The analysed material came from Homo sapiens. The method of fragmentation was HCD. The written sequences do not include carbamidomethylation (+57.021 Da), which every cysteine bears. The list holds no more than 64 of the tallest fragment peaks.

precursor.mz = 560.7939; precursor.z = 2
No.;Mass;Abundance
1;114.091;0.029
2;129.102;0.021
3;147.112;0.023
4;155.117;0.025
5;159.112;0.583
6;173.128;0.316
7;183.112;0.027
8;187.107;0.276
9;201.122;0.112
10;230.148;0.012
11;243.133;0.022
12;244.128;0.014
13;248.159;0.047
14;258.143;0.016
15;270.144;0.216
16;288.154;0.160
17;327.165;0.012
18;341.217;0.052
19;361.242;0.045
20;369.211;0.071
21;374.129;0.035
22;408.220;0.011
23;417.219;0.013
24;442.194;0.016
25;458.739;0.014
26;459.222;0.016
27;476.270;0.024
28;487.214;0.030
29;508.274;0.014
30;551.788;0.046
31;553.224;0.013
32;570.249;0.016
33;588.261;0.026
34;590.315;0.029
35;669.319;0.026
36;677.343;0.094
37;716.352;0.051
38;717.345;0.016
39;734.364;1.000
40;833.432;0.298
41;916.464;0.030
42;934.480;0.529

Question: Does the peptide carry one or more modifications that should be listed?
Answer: Nope.

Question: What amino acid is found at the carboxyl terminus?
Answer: K (lysine).

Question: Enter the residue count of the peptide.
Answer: Length: 11 residues.

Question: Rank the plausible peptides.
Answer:
#1 SVTVGSNDLTK 0.99

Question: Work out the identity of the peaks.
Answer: 147.112: y(1), 248.159: y(2), 361.242: y(3), 476.270: y(4), 590.315: y(5), 677.343: y(6), 734.364: y(7), 833.432: y(8), 417.219: y(8) 2+, 934.480: y(9), 187.107: b(2), 288.154: b(3), 129.102: y(1)-H2O, 230.148: y(2)-H2O, 716.352: y(7)-H2O, 717.345: y(7)-NH3, 916.464: y(9)-H2O, 458.739: y(9)-H2O 2+, 508.274: y(10)-H2O 2+, 270.144: b(3)-H2O, 369.211: b(4)-H2O, 159.112: a(2), 551.788: precursor-H2O 2+, 173.128: internal VT-CO, 183.112: internal VT-H2O, 201.122: internal VT, 244.128: internal VGS, 258.143: internal TVG, 374.129: internal GSND

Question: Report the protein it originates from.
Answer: A-kinase-interacting protein 1 (AKIP1, Q9NQ31), residues 181 to 191.